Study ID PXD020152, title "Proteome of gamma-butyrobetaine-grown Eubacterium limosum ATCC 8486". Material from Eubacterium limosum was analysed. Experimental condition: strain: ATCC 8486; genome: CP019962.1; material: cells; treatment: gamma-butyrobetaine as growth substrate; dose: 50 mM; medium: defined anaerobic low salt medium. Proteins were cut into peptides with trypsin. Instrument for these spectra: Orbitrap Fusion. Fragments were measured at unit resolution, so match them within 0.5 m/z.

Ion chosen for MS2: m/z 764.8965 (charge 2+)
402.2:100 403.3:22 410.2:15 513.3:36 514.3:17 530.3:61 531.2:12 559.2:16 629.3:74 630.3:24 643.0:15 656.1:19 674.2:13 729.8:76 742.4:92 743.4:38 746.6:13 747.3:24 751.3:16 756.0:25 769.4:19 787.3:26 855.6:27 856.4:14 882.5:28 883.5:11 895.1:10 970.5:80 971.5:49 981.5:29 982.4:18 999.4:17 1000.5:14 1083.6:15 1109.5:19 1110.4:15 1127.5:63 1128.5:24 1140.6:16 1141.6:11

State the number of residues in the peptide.
It has 15 residues.

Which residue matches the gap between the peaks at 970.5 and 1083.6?
The match is leucine or isoleucine (L/I): gap 113.1, residue mass 113.1.

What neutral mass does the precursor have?
With 1.00728 as the proton mass, (m/z − 1.00728) × 2 = 1527.778 Da.

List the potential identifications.
EDGSGIDIIVQPGTK
Estimated probability: 99%

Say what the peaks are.
y_4+ (402.2) | y_4+ isotope (403.3) | y_5+ (530.3) | b_6+ (559.2) | y_6+ (629.3) | y_6+ isotope (630.3) | y_13++ (643.0) | b_7+ (674.2) | y_7+ (742.4) | y_7+ isotope (743.4) | precursor-H2O++ (756.0) | b_8+ (787.3) | y_8+ (855.6) | y_8+ isotope (856.4) | b_9-H2O+ (882.5) | b_9-H2O+ isotope (883.5) | y_9+ (970.5) | y_9+ isotope (971.5) | b_10-H2O+ (981.5) | b_10-H2O+ isotope (982.4) | b_10+ (999.4) | y_10+ (1083.6) | b_11-H2O+ (1109.5) | b_11-H2O+ isotope (1110.4) | b_11+ (1127.5) | b_11+ isotope (1128.5) | y_11+ (1140.6) | y_11+ isotope (1141.6)

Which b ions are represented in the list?
b6, b7, b8, b10 and b11.

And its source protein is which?
Cysteine desulfurase activator complex subunit SufB (ELLFYP34_00500, A0A6N3FNG3), residues 52 to 66 (not unique: other genes encoding it, 1).

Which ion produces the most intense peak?
The signal at m/z 402.2 corresponds to y_4+, namely the last 4 residues (PGTK), charge 1+.

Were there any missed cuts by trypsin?
The peptide contains none.